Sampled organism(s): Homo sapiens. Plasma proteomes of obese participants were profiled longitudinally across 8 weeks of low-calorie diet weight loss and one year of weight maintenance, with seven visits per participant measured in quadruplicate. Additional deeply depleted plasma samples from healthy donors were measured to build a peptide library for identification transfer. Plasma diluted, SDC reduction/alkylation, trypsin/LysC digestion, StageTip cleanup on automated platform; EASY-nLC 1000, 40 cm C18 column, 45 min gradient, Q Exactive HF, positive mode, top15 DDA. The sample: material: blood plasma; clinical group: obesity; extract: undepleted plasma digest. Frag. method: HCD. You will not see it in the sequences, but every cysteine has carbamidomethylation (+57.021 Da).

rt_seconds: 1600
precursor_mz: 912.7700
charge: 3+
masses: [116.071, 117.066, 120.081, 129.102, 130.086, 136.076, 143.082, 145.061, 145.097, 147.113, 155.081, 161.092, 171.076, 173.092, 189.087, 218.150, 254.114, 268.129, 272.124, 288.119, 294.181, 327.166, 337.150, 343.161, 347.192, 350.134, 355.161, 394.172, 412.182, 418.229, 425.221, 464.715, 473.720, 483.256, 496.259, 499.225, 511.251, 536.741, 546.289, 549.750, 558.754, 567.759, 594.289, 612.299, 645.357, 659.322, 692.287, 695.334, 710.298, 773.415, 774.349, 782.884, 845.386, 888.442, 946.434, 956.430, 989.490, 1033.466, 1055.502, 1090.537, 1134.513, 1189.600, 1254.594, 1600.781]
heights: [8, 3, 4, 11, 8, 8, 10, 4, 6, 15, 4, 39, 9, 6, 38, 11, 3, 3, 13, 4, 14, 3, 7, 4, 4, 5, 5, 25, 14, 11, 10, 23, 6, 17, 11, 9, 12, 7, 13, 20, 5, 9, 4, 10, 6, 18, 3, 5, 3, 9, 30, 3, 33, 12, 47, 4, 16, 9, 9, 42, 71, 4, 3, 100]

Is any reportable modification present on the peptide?
No reportable modification.

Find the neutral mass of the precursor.
A neutral mass of 2735.288 Da follows from (m/z − 1.00728) × 3.

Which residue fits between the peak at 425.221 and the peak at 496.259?
The residue matching the gap of 71.038 is alanine (A), residue mass 71.037.

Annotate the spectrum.
| m/z | ion |
|---|---|
| 120.081 | immonium F |
| 129.102 | y1-H2O |
| 130.086 | y1-NH3 |
| 136.076 | immonium Y |
| 147.113 | y1 |
| 288.119 | TAD internal |
| 294.181 | y2 |
| 350.134 | ADY internal |
| 425.221 | y3 |
| 464.715 | y8-H2O(2+) |
| 473.720 | y8(2+) |
| 496.259 | y4 |
| 558.754 | y10-H2O(2+) |
| 567.759 | y10(2+) |
| 659.322 | y5 |
| 774.349 | y6 |
| 845.386 | y7 |
| 946.434 | y8 |
| 1033.466 | y9 |
| 1134.513 | y10 |

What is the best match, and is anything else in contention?
YALRVELEDWNGRTSTADYAMFK (99%)

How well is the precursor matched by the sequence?
Taking 912.7744 as the calculated m/z, the error equals -4.8 ppm.

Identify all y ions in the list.
y1, y2, y3, y4, y5, y6, y7, y8, y9 and y10.

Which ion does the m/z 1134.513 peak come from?
The ion observed at m/z 1134.513 is y10. It represents the last 10 residues (TSTADYAMFK), charge 1+.

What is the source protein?
Fibrinogen gamma chain (FGG, P02679), residues 270 to 292.